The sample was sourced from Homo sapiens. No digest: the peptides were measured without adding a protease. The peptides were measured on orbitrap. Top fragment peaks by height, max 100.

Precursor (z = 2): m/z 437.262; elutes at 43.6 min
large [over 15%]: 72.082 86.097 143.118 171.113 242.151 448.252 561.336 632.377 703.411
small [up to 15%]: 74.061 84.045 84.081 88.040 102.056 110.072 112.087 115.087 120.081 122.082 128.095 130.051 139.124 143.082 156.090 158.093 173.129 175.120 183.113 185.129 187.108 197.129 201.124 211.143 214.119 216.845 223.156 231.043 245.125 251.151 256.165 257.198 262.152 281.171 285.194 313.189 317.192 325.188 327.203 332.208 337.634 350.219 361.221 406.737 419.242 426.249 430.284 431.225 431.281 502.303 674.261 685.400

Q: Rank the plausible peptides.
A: AVAALSVSR, near certain

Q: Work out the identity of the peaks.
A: imm(V) (72.082), imm(L/I) (86.097), imm(R-NH3) (112.087), internal-AA-CO (115.087), internal-AA (143.082), a2 (143.118), y1-NH3 (158.093), b2 (171.113), internal-LS-CO (173.129), y1 (175.120), internal-LS-H2O (183.113), internal-AL (185.129), internal-SV (187.108), internal-LS (201.124), b3 (242.151), y2-NH3 (245.125), internal-AAL (256.165), y2 (262.152), y5^2+ (281.171), a4 (285.194), b4 (313.189), y3 (361.221), y4-NH3 (431.225), y4 (448.252), y5 (561.336), y6 (632.377), y7-H2O (685.400), y7 (703.411)

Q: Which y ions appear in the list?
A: y1, y2, y3, y4, y5, y6 and y7.

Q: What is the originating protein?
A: NADH dehydrogenase [ubiquinone] iron-sulfur protein 4, mitochondrial (NDUFS4, O43181), residues 21 to 29.

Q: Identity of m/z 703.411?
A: The ion at m/z 703.411 is y7, corresponding to the last 7 residues (AALSVSR), charge 1+.

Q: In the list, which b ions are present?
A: b2, b3 and b4.